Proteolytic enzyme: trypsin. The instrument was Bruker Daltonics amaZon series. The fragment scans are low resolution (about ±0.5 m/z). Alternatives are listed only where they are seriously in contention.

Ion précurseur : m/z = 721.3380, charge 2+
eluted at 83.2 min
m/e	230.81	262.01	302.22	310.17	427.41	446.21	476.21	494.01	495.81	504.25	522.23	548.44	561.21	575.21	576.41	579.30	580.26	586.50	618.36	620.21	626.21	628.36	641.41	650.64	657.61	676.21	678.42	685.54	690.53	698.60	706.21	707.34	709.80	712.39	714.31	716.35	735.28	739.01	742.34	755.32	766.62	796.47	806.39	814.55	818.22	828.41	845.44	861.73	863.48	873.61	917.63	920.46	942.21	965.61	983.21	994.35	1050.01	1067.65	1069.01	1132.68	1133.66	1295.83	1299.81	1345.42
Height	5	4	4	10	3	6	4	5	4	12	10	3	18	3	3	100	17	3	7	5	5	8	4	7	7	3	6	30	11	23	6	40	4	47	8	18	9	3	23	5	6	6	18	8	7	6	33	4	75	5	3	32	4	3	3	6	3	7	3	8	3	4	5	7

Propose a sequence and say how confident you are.
AAMTFGGVQPGDYK, probability 0.99

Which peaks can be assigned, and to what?
- y2, 310.17
- b5-H2O, 504.25
- b5, 522.23
- b6-H2O or y5-H2O, 561.21
- y5 or b6, 579.30
- b7-H2O, 618.36
- y6, 707.34
- prec-H2O^2, 712.39
- b8, 735.28
- y7, 806.39
- b9-H2O, 845.44
- y8, 863.48
- y9, 920.46
- y10, 1067.65